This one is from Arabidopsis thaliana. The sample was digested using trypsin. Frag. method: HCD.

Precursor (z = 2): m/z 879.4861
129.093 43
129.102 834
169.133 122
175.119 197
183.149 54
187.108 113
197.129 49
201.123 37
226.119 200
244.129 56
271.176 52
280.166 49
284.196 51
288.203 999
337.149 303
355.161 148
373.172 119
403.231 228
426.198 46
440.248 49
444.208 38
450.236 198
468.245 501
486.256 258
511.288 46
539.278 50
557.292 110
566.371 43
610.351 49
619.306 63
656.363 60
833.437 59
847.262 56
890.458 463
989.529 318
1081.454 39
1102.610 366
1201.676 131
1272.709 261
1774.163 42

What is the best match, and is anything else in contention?
EDKIAVLVGTITDDLR
Probability: 99%

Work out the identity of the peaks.
ion	m/z
y2	288.203
b4-18	468.245
y8	890.458
y10	1102.610
y9	989.529
y12	1272.709
b4	486.256
y3	403.231
y1	175.119
b3-18	355.161
y11	1201.676
b3	373.172
b5	557.292
y5	619.306
b6	656.363
y7	833.437
internal DK	244.129
y2-17	271.176
internal IAV	284.196
b5-18	539.278

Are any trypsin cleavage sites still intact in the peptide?
The chain stayed uncut after K3, which makes 1.

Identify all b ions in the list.
b3, b4, b5 and b6.

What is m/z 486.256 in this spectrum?
It is b4 at m/z 486.256: the first 4 residues (EDKI), charge 1+.

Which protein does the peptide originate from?
Large ribosomal subunit protein eL18y (RPL18B, P42791), residues 75 to 90; the same sequence is also encoded elsewhere (other genes: 1).